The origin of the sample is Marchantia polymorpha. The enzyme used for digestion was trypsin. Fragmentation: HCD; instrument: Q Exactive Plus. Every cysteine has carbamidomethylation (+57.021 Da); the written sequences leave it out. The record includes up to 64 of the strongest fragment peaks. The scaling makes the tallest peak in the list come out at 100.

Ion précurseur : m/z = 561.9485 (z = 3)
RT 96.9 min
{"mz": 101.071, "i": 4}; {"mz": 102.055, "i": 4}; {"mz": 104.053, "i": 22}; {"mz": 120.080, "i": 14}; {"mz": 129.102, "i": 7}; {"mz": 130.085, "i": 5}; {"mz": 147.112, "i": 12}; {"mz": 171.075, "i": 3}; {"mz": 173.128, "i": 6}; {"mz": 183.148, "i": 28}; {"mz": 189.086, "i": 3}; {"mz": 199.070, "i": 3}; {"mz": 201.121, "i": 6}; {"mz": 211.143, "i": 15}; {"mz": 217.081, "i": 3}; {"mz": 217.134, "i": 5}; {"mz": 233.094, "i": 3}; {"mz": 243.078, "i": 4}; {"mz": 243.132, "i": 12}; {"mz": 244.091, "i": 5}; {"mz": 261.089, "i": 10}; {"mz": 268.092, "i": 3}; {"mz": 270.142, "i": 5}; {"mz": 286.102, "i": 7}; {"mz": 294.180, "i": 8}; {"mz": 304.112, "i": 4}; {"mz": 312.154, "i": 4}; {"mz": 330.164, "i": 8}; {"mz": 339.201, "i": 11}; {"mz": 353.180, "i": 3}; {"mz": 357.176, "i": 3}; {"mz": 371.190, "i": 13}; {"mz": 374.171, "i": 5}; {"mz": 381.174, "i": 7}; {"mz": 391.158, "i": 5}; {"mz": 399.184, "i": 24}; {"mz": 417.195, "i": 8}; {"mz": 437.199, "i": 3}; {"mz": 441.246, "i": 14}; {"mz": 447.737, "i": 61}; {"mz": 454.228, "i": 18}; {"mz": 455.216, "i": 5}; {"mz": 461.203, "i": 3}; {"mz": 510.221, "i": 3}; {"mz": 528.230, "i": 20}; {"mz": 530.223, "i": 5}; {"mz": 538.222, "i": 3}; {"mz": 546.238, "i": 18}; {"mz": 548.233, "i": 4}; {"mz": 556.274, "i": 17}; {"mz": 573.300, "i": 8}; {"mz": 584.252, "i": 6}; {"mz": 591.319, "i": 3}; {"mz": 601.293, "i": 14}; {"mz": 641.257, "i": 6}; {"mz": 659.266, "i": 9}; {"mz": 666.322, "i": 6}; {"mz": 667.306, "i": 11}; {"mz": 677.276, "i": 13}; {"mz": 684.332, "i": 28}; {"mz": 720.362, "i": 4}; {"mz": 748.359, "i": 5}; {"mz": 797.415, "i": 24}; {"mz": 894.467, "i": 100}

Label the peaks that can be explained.
- y1, 147.112
- y2, 294.180
- y3, 441.246
- y4, 556.274
- y5, 684.332
- y6, 797.415
- y7, 894.467
- y7^2, 447.737
- b2, 217.081
- b3, 304.112
- b4, 417.195
- b5, 546.238
- b6, 677.276
- y1-H2O, 129.102
- y1-NH3, 130.085
- y5-H2O, 666.322
- y5-NH3, 667.306
- b2-H2O, 199.070
- b3-H2O, 286.102
- b4-H2O, 399.184
- b5-H2O, 528.230
- b6-H2O, 659.266
- a1, 102.055
- a2, 189.086
- internal SL-CO, 173.128
- internal IP-CO, 183.148
- internal SL, 201.121
- internal IP, 211.143
- internal EM-CO, 233.094
- internal EM-H2O, 243.078
- internal LE, 243.132
- internal QD, 244.091
- internal EM, 261.089
- internal SLE-H2O, 312.154
- internal SLE, 330.164
- internal PLQ, 339.201
- internal LQD, 357.176
- internal LEM, 374.171
- internal QDF, 391.158
- internal PLQD, 454.228
- internal SLEM, 461.203
- internal QDFF, 538.222
- internal PLQDF, 601.293
- internal PLQDFF, 748.359
- Imm-Q, 101.071
- Imm-M, 104.053
- Imm-F, 120.080

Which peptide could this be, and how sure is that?
  ESSLEMIPLQDFFK	very high

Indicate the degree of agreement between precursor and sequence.
Computed m/z 561.9481, giving +0.7 ppm error.

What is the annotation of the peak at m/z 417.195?
The signal at m/z 417.195 corresponds to b4, namely the first 4 residues (ESSL), charge 1+.

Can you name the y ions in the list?
y1, y2, y3, y4, y5, y6 and y7.

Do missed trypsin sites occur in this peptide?
No site was missed.